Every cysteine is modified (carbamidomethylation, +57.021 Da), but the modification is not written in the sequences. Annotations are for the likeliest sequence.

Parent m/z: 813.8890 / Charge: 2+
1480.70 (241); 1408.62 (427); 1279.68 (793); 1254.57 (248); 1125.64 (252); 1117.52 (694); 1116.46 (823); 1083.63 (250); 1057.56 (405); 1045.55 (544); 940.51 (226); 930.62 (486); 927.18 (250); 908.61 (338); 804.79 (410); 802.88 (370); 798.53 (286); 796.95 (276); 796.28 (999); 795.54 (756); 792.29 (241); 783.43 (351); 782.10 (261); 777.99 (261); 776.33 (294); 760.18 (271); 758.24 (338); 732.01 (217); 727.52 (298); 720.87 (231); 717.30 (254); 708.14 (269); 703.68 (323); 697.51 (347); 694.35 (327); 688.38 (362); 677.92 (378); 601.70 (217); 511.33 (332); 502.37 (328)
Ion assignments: y4 502.37, y5 688.38, y7 930.62, y8 1045.55, y9 1116.46, y10 1279.68, y11 1408.62, b4 511.33, b6 697.51, b9 1125.64, b10 1254.57, b12 1480.70, precursor-H2O++ 804.79, y9 isotope 1117.52
ID: M(+15.99)AEYADELWELLK (secure)
Monoisotopic mass: 1625.7647 Da; Explained intensity: 42%; Bond coverage: 9 of 12; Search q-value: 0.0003; Source protein: Ferredoxin--NADP reductase, chloroplastic (KP509_32G074200, A0A8T2QW06); Residues: 315-327; Taxon: Ceratopteris richardii; Observed mass: 1625.763 Da

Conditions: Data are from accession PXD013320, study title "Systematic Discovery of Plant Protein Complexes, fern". The sample material stems from Ceratopteris richardii. Sample details: run type: fraction series; material: frond extract; extract: native extract, size exclusion chromatography. The proteins underwent trypsin digestion. Mass spectrometer used: Orbitrap Fusion. Fragment m/z values are accurate only to about 0.5.